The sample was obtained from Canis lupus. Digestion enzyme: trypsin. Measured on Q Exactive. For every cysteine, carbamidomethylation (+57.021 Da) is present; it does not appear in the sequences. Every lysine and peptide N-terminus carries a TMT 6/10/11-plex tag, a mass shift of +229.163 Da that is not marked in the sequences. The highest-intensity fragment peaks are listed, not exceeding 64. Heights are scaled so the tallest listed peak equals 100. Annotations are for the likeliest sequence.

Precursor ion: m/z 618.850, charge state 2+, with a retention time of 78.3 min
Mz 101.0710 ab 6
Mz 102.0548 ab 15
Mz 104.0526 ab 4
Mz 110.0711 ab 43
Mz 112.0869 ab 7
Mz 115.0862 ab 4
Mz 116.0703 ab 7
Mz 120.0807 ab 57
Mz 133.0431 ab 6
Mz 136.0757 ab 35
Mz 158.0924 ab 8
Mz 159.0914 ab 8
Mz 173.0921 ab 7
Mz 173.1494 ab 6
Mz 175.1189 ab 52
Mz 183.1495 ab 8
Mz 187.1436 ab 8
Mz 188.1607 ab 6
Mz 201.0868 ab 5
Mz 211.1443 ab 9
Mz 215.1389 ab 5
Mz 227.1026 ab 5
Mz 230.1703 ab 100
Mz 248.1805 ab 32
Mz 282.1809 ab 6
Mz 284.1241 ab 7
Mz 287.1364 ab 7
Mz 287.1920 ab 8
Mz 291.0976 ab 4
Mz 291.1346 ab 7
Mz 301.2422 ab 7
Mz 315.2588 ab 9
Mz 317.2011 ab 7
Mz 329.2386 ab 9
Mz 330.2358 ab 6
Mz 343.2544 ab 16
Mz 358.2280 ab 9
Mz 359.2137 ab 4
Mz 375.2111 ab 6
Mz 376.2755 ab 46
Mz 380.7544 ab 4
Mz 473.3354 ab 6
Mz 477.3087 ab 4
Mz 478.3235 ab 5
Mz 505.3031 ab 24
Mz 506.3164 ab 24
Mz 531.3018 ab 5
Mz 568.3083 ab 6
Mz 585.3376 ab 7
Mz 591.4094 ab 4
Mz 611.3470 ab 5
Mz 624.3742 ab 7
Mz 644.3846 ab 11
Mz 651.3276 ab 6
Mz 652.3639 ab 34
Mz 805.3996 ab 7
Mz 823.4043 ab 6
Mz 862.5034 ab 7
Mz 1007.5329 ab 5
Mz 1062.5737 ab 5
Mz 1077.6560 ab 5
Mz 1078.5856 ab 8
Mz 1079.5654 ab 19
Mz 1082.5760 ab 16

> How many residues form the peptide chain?
The peptide has 9 residues.

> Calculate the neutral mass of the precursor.
The neutral mass is 1235.685 Da, from (m/z − 1.00728) × 2.

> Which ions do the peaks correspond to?
175.1189 [y1 +R]; 585.3376 [y5]; 287.1920 [b1 +G]; 358.2280 [b2 +A]; 505.3031 [b3 +F]; 652.3639 [b4 +F]; 862.5034 [b6 +PL]; 1062.5737 [b8 +AE]; 158.0924 [y1-17]; 287.1364 [y2-17]; 568.3083 [y5-17]; 330.2358 [a2]; 477.3087 [a3]; 624.3742 [a4]; 282.1809 [internal PLA]; 102.0548 [imm. E]; 112.0869 [imm. R-17]; 120.0807 [imm. F]; 230.1703 [whole tag]

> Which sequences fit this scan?
GAFFPLAER (very high, 99%)

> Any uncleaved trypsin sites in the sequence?
Count: 0.

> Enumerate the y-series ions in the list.
y1 and y5.

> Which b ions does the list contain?
b1, b2, b3, b4, b6 and b8.

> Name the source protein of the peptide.
Phospholipid transfer protein (PLTP, A0A8C0Q570), residues 236 to 244.